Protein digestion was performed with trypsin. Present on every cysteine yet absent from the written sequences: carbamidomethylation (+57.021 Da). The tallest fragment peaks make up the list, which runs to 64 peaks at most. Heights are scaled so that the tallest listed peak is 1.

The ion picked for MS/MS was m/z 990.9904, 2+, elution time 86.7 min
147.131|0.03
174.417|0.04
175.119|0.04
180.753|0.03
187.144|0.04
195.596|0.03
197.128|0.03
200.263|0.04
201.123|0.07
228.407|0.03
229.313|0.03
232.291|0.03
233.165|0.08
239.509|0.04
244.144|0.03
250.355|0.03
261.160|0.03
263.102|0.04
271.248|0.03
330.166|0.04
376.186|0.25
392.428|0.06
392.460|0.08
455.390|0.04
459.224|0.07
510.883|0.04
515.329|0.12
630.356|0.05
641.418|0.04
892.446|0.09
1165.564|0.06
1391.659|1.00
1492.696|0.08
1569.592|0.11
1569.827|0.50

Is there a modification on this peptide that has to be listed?
No, none.

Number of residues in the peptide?
Residues: 16.

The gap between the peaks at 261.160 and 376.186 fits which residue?
A gap of 115.026 fits aspartate (D), residue mass 115.027.

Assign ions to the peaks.
y1: 175.12
y4: 515.33
y5: 630.36
y7: 892.45
y9: 1165.56
y11: 1391.66
y12: 1492.70
b2: 261.16
b3: 376.19
a2: 233.17
internal-FD: 263.10
internal-DIT: 330.17

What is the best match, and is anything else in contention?
LFDITPECIFDDVLQR, 0.99

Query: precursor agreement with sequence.
Calculated m/z: 990.9904; error: 0.0 ppm.

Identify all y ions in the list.
y1, y4, y5, y7, y9, y11 and y12.